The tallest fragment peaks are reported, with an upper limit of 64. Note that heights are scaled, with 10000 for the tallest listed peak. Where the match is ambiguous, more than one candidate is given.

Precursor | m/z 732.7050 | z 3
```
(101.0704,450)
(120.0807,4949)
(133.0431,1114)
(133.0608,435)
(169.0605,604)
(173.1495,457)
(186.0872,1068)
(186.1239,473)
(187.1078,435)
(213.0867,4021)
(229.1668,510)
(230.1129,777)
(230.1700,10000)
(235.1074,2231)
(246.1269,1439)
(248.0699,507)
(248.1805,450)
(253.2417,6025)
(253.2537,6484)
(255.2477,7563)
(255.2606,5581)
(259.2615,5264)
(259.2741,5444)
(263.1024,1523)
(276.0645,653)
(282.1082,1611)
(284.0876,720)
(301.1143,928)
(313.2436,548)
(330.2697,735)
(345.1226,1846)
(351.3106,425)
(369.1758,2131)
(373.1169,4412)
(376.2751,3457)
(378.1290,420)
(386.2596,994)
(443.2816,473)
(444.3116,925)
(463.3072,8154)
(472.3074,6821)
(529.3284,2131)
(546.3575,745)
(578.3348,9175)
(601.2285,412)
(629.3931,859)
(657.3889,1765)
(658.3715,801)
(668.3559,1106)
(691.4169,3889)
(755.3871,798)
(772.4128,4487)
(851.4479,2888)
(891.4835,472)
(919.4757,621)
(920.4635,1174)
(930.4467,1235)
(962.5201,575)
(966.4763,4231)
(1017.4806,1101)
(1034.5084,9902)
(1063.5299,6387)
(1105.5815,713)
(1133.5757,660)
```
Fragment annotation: Imm-Q at 101.0704, Imm-F at 120.0807, Imm-C(cam) at 133.0431, internal GQ at 186.0872, internal PD at 213.0867, cleaved tag at 230.1700, internal DF-CO at 235.1074, internal DC[Carbamidomethyl]-CO at 248.0699, internal DF at 263.1024, internal DC[Carbamidomethyl] at 276.0645, internal GQD at 301.1143, internal PDC[Carbamidomethyl] at 373.1169, y1 at 376.2751, internal DFD at 378.1290, a2 at 444.3116, y2 at 463.3072, b2 at 472.3074, b3 at 529.3284, y3 at 578.3348, internal PDC[Carbamidomethyl]ID at 601.2285, a4 at 629.3931, b4 at 657.3889, internal K[TMT6plex]GQD at 658.3715, y4 at 691.4169, b5-NH3 at 755.3871, b5 at 772.4128, y5 at 851.4479, a6 at 891.4835, b6 at 919.4757, y6 at 966.4763, b7-NH3 at 1017.4806, b7 at 1034.5084, y7 at 1063.5299, a8 at 1105.5815, b8 at 1133.5757
Potential peptides: {"NK[TMT6plex]GQDFDVPDC[Carbamidomethyl]IDSK[TMT6plex]": 0.99}
Molecular formula: C88[13C]8H152N22[15N]2O32S
Theoretical neutral mass: 2195.0934 Da
Mass error: -0.1 ppm
Intensity explained: 65%

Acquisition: The sample is from Mytilus galloprovincialis. The sample: material: oocytes; multiplexed conditions: seawater control, DMSO 1.5 M, ethylene glycol 1.5 M, each cryoprotectant with flash freezing or monitored slow freezing; fraction: 3. The peptides result from digestion with trypsin. The data come from LTQ Orbitrap Elite.